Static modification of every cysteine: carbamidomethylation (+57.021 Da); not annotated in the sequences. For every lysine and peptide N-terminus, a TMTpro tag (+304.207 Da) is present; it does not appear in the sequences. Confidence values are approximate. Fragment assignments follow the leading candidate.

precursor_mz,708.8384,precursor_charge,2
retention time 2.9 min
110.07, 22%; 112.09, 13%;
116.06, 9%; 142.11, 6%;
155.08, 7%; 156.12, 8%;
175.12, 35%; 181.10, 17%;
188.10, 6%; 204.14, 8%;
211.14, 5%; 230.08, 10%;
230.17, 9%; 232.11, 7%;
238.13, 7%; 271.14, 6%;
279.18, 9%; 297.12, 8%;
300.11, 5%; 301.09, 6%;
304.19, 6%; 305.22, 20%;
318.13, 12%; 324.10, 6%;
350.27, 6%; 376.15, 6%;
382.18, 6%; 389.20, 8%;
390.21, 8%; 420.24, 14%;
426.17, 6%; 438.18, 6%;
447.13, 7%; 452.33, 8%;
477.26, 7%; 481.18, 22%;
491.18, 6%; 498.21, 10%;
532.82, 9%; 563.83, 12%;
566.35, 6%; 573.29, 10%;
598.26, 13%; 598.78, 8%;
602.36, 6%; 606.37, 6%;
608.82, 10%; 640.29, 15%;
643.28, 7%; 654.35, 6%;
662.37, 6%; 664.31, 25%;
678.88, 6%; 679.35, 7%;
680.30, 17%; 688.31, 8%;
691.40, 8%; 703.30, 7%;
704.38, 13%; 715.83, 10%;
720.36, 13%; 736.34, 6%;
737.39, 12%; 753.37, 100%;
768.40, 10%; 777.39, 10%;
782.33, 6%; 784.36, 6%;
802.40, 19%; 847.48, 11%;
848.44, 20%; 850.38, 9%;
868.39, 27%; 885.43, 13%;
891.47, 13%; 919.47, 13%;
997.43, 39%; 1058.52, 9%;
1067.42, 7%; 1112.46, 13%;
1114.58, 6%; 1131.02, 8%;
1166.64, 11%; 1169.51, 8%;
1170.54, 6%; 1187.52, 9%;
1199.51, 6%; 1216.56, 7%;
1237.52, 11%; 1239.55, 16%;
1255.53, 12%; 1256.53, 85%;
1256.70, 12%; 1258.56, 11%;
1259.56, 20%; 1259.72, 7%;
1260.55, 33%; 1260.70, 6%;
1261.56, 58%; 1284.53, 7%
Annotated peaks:
175.12 → y1
498.21 → y3
640.29 → y5
753.37 → y6
868.39 → y7
997.43 → y8
420.24 → b1
664.31 → b3
777.39 → b4
848.44 → b5
919.47 → b6
318.13 → y2-NH3
481.18 → y3-NH3
736.34 → y6-NH3
850.38 → y7-H2O
891.47 → a6
112.09 → imm. R-NH3
Matches: {"DEDLAAYCR": 0.99}
PTMs: only the fixed ones | Chemical formula: C53[13C]7H94N14[15N]2O21S | Monoisotopic mass: 1415.6676 Da | Mass error: -3.8 ppm | Backbone bonds with an ion: 7 of 8 | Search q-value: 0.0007 | Protein: 2',3'-cyclic-nucleotide 3'-phosphodiesterase (CNP, P09543) | Neutral mass: 1415.662 Da | Specificity: one end was not made by the enzyme | Stretches of unproven order: Y7-C8

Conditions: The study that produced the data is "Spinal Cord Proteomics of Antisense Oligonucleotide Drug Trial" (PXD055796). This one is from Homo sapiens. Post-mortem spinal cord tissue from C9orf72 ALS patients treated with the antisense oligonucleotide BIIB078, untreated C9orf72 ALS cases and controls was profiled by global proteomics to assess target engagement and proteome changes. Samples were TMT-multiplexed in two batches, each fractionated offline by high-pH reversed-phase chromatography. The sample: run type: fraction series; material: spinal cord tissue; extract: high-pH reversed-phase peptide fraction; fraction: 43. The enzyme used for digestion was trypsin. Tandem mass spectra were obtained on Orbitrap Astral by means of HCD fragmentation.